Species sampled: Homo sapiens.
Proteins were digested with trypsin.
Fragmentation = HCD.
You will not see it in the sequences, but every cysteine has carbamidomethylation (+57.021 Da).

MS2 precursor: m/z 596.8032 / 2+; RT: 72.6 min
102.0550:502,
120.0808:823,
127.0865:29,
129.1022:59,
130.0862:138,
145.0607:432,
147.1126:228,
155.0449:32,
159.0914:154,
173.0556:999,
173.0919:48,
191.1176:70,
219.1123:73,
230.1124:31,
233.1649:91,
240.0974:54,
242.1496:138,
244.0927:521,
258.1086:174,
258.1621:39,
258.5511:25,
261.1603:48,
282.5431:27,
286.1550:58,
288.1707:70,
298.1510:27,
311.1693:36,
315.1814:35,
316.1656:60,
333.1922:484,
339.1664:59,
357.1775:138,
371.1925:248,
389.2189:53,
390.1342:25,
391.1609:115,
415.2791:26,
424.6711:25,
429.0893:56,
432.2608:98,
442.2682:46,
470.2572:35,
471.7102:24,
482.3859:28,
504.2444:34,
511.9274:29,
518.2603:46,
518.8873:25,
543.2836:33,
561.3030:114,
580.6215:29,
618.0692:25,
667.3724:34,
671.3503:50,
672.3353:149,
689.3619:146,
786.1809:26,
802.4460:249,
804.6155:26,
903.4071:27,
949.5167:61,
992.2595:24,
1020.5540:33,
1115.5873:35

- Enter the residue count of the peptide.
  9 amino acid residues.

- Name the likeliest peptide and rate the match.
  [Carbamyl]-EAFLQEVWK
Probability: 99%

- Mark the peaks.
  173.0556  b_1
120.0808  Imm-F
244.0927  b_2
102.0550  Imm-E
333.1922  y_2
145.0607  a_1
802.4460  y_6
371.1925  internal-LQE
147.1126  y_1
258.1086  internal-QE
159.0914  Imm-W
672.3353  y_5-NH3
689.3619  y_5
130.0862  y_1-NH3
357.1775  internal-QEV
242.1496  internal-LQ
391.1609  b_3
561.3030  y_4
432.2608  y_3
233.1649  internal-FL-CO
219.1123  internal-AF
191.1176  internal-AF-CO
949.5167  y_7
316.1656  y_2-NH3
129.1022  y_1-H2O
339.1664  internal-QEV-H2O
286.1550  internal-VW
240.0974  internal-QE-H2O
389.2189  internal-FLQ
671.3503  y_5-H2O
261.1603  internal-FL
518.2603  internal-FLQE
258.1621  internal-VW-CO
315.1814  y_2-H2O
470.2572  internal-LQEV
504.2444  b_4
1020.5540  y_8
230.1124  internal-QE-CO

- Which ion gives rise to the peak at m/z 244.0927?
  Peak at m/z 244.0927, assigned b_2: the first 2 residues (EA), charge 1+.

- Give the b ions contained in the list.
  b1, b2, b3 and b4.

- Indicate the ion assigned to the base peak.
  The m/z 173.0556 peak is b_1, meaning the first residue (E), charge 1+.